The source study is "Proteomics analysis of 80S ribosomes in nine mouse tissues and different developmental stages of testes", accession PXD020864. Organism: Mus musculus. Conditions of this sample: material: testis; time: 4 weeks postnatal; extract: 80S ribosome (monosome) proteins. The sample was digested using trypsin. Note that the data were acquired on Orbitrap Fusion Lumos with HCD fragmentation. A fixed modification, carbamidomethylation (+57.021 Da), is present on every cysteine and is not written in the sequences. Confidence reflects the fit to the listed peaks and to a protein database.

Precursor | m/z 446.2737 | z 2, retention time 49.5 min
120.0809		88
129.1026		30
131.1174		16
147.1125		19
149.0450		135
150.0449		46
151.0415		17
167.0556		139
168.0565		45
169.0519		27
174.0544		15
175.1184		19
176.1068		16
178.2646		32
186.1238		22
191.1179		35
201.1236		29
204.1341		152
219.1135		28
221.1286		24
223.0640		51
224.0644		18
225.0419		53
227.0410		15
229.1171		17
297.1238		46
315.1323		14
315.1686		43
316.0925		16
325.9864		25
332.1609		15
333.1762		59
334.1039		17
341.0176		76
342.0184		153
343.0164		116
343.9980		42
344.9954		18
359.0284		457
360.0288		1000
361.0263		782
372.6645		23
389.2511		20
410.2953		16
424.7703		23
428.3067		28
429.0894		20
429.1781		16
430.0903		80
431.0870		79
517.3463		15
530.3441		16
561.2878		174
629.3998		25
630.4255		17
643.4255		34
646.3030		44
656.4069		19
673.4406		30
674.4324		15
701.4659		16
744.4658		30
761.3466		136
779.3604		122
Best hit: (+43.01)-FALKTLR [long shot]; else FALK(+43.01)TLR [long shot]
Same sequence; the site is what is uncertain.
Neutral mass: 890.533 Da
Interpreted peaks (first sequence):
120.0809: Imm-F
389.2511: y3+
175.1184: y1+
630.4255: y5+
701.4659: y6+
517.3463: y4+